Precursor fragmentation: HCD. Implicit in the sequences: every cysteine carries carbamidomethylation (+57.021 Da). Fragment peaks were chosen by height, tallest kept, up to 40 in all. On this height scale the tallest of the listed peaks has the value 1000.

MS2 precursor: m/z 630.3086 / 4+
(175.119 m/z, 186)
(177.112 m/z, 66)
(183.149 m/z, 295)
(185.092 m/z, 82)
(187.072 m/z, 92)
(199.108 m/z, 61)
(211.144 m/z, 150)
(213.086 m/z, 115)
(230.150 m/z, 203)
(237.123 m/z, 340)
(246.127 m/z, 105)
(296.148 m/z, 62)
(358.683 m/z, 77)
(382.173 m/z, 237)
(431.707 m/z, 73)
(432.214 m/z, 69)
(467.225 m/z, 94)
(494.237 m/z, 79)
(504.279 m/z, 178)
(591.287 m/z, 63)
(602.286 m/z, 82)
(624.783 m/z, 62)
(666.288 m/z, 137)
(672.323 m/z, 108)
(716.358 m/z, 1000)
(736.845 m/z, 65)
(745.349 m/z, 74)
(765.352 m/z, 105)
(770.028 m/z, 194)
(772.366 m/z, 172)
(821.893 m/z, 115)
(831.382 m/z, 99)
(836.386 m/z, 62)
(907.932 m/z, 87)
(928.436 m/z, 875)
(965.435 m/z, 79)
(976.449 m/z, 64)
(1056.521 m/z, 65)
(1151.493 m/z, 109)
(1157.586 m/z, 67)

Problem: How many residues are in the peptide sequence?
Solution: 24 residues.

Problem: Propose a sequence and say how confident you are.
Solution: LPPTSAHGN[Deamidated]VAEGETKPDPDVTER, 95%

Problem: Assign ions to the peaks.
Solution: y1 (175.119), a2 (183.149), int PD-CO (185.092), int EG (187.072), int PT (199.108), b2 (211.144), int PD (213.086), int TK (230.150), y6++ (358.683), int PTSAH (494.237), y4 (504.279), int PPTSAH (591.287), y5-NH3 (602.286), y12++ (672.323), y6 (716.358), y13++ (736.845), y22+++ (770.028), y14++ (772.366), y15++ (821.893), y7 (831.382), y17++ (907.932), y8 (928.436), y18++ (976.449), y9 (1056.521), y10 (1157.586)

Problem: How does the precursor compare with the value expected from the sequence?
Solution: That is an error of +2.8 ppm, since the calculated m/z is 630.3069.

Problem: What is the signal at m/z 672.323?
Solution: mz=672.323; ion=y12++; description=the last 12 residues (GETKPDPDVTER), charge 2+

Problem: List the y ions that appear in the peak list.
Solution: y1, y4, y6, y7, y8, y9, y10, y12, y13, y14, y15, y17, y18 and y22.